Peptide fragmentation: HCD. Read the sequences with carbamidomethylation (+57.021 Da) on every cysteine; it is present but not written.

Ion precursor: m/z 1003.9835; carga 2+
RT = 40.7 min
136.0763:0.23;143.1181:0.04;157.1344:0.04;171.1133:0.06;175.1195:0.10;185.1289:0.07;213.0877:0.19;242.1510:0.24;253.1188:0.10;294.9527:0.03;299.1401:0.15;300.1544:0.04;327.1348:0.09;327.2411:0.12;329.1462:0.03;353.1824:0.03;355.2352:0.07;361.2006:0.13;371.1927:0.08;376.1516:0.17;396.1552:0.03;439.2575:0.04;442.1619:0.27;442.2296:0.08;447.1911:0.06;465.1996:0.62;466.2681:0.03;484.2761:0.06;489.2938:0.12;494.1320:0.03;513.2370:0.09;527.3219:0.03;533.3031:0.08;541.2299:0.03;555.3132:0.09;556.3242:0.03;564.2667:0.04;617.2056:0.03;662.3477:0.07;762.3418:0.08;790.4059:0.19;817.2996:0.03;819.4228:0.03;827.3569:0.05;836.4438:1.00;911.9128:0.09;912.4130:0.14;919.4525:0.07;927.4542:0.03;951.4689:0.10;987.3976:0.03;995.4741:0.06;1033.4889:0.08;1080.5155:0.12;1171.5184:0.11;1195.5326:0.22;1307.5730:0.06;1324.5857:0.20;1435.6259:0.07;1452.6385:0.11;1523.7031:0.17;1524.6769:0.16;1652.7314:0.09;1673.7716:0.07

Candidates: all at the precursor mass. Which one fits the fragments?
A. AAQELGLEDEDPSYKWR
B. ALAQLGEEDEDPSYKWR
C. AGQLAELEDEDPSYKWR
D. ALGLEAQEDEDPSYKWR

Candidate D, ALGLEAQEDEDPSYKWR. The b and y ion matches total 10 for A, 12 for B, 10 for C and 20 for D.

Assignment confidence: very high
Annotation:
136.0763,immonium Y
143.1181,LG-28 internal
157.1344,a2
171.1133,LG internal
175.1195,y1
185.1289,b2
213.0877,DP internal
242.1510,b3
300.1544,GLE internal
327.2411,a4
329.1462,EAQ internal
355.2352,b4
361.2006,y2
371.1927,GLEA internal
442.2296,LEAQ internal
466.2681,b5-18
484.2761,b5
489.2938,y3
527.3219,a6
555.3132,b6
762.3418,y12^2
819.4228,y6-17
836.4438,y6
911.9128,y15^2
912.4130,y15^2 iso1
927.4542,b9
951.4689,y7
995.4741,precursor-17^2
1080.5155,y8
1171.5184,b11
1195.5326,y9
1307.5730,y10-17
1324.5857,y10
1435.6259,y11-17
1452.6385,y11
1523.7031,y12
1652.7314,y13